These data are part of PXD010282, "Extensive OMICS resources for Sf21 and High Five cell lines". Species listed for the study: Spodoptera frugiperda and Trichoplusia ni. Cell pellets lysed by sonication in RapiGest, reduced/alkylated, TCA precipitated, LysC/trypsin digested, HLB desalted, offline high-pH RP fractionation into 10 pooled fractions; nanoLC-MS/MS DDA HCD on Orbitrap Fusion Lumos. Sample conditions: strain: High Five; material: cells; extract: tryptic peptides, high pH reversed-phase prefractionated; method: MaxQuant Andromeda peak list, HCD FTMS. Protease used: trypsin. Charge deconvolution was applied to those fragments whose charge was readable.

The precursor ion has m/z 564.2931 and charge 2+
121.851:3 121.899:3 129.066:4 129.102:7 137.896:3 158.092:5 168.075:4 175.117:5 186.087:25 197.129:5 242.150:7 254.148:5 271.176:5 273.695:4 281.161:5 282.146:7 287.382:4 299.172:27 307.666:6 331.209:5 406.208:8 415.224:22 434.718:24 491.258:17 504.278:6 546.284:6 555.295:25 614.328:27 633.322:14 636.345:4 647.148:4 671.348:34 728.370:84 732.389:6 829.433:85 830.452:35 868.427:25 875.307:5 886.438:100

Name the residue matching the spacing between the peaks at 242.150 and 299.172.
The gap comes to 57.022. The residue that fits is glycine (G), residue mass 57.021.

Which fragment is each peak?
175.117 [y1], 331.209 [y3], 614.328 [y6], 307.666 [y6(2+)], 671.348 [y7], 728.370 [y8], 886.438 [y10], 129.066 [b2], 242.150 [b3], 299.172 [b4], 158.092 [y1-17], 406.208 [y9-18(2+)], 868.427 [y10-18], 434.718 [y10-18(2+)], 491.258 [y11-18(2+)], 281.161 [b4-18], 271.176 [a4]

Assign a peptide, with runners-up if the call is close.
{"GALGTGGPGEGVR": "99%"}

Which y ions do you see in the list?
y1, y3, y6, y7, y8 and y10.

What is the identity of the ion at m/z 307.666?
mz=307.666; ion=y6(2+); description=the last 6 residues (PGEGVR), charge 2+

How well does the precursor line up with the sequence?
The m/z calculates to 564.2938, so the error is -1.3 ppm.